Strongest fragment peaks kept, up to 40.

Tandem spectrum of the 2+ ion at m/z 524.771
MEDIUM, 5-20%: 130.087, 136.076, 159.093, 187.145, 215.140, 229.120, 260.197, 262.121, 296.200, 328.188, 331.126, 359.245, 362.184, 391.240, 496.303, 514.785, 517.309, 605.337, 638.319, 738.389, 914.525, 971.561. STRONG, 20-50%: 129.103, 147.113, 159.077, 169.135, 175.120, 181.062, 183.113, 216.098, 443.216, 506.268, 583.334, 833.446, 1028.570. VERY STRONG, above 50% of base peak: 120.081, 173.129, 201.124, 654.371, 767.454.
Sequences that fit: {"SQDLVDMLK": 0.99}
Molecular formula: C44H77N11O16S; Calculated mass: 1047.5270 Da; Intensity explained: 27%; Backbone bonds with an ion: 7 of 8; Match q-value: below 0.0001; Neutral mass: 1047.527 Da
Fragment annotation:
y7	833.446
b2	216.098
y1	147.113
y1-H2O	129.103
y4	506.268
internal DLVD	443.216
y3	391.240
b3	331.126
y5	605.337
internal DLV	328.188
y2	260.197
y1-NH3	130.087
Another precursor seems to contribute: ISITGAGGFIASHIAR, 3+, precursor 524.29. Ions: y1 175.120, b2 201.124, y4 496.303, y5 583.334, y6 654.371, y7 767.454, y8 914.525, y10 1028.570

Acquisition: enzyme=trypsin. Fragmentation mode: HCD.